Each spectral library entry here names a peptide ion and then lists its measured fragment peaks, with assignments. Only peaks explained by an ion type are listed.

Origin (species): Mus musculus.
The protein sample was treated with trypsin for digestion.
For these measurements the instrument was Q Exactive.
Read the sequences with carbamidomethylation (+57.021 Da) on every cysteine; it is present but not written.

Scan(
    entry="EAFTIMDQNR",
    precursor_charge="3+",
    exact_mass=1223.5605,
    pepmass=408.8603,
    msms=[(173.092, 0.062, "a2"), (175.119, 0.259, "y1"), (201.087, 0.156, "b2"), (272.135, 0.166, "y2-17"), (289.162, 0.197, "y2"), (330.145, 0.201, "b3-18"), (400.193, 0.345, "y3-17"), (417.220, 0.838, "y3"), (431.192, 0.431, "b4-18"), (449.203, 0.173, "b4"), (515.221, 0.184, "y4-17"), (532.247, 1.000, "y4"), (645.278, 0.068, "y5-18"), (663.288, 0.560, "y5")]
)
ID confidence: 99%

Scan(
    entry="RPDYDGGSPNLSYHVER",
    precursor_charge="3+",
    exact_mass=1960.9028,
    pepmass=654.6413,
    msms=[(136.076, 0.130, "Y immonium"), (175.119, 0.336, "y1"), (212.103, 0.271, "PN internal"), (254.161, 0.098, "b2"), (270.648, 0.064, "y4(2+)"), (369.188, 0.372, "b3"), (403.232, 0.112, "y3"), (540.289, 0.423, "y4"), (557.786, 0.256, "y9(2+)"), (647.280, 0.296, "b5"), (703.353, 0.570, "y5"), (761.319, 0.397, "b7"), (790.384, 1.000, "y6"), (820.360, 0.257, "a8"), (830.343, 0.420, "b8-18"), (848.353, 0.934, "b8"), (903.467, 0.245, "y7"), (1017.511, 0.304, "y8"), (1059.451, 0.505, "b10"), (1114.571, 0.108, "y9")]
)
ID confidence: 99%

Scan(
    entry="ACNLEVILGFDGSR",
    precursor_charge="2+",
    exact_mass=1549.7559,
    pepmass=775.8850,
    msms=[(158.093, 0.047, "y1-17"), (175.120, 0.082, "y1"), (204.081, 0.051, "a2"), (228.135, 0.083, "NL internal"), (232.076, 0.425, "b2"), (275.082, 0.082, "CN internal"), (319.173, 0.676, "y3"), (346.119, 0.269, "b3"), (357.178, 0.065, "NLE internal"), (388.166, 0.072, "CNL internal"), (431.206, 0.059, "a4"), (459.204, 0.210, "b4"), (571.221, 0.068, "b5-17"), (588.247, 0.077, "b5"), (638.291, 1.000, "y6"), (670.288, 0.058, "b6-17"), (751.375, 0.616, "y7"), (864.460, 0.812, "y8"), (963.529, 0.789, "y9"), (1074.551, 0.058, "y10-18"), (1092.573, 0.763, "y10"), (1205.655, 0.366, "y11"), (1319.698, 0.139, "y12"), (1320.703, 0.192, "y12 13C")]
)
ID confidence: 99%

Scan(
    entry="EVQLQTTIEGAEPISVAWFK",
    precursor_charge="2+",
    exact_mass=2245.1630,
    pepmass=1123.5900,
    msms=[(147.113, 0.073, "y1"), (211.108, 0.160, "b2-18"), (228.135, 0.114, "VQ internal"), (242.150, 0.118, "QL internal"), (294.181, 0.143, "y2"), (339.166, 0.912, "b3-18"), (357.178, 0.662, "b3"), (452.250, 0.134, "b4-18"), (480.261, 0.147, "y3"), (551.299, 0.540, "y4"), (737.398, 0.541, "y6"), (947.535, 1.000, "y8"), (1058.563, 0.315, "y9-18"), (1076.578, 0.373, "y9"), (1204.636, 0.715, "y11"), (1315.680, 0.163, "y12-18"), (1333.688, 0.716, "y12"), (1446.764, 0.170, "y13"), (1547.813, 0.348, "y14")]
)
ID confidence: 99%